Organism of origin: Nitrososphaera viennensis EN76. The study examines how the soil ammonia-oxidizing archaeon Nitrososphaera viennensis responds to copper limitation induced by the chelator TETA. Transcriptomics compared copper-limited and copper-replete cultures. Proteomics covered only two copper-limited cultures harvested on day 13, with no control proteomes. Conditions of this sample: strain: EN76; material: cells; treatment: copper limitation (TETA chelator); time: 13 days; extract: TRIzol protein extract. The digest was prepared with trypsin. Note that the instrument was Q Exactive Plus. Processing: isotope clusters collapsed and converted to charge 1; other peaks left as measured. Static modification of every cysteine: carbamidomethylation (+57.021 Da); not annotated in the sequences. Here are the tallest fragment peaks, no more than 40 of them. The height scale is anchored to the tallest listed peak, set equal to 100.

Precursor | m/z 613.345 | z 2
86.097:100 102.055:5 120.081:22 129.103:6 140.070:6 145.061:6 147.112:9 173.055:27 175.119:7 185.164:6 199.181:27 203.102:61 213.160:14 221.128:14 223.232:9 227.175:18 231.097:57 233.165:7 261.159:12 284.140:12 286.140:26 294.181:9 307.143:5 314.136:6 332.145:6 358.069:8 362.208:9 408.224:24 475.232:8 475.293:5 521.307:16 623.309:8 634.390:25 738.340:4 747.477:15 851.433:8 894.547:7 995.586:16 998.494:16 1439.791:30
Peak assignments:
147.112 → y1
294.181 → y2
408.224 → y3
521.307 → y4
634.390 → y5
747.477 → y6
894.547 → y7
995.586 → y8
231.097 → b2
332.145 → b3
129.103 → y1-H2O
314.136 → b3-H2O
203.102 → a2
199.181 → II-CO internal
227.175 → II internal
233.165 → FI-CO internal
261.159 → FI internal
362.208 → TFI internal
475.293 → TFII internal
86.097 → immonium L/I
102.055 → immonium E
120.081 → immonium F
Leading candidate: TETFIIINFK
Probability: 99%
Other possibilities: -
Modifications: none | Chemical formula: C59H92N12O16 | Calculated monoisotopic mass: 1224.6754 Da | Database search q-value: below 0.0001 | Neutral mass: 1224.675 Da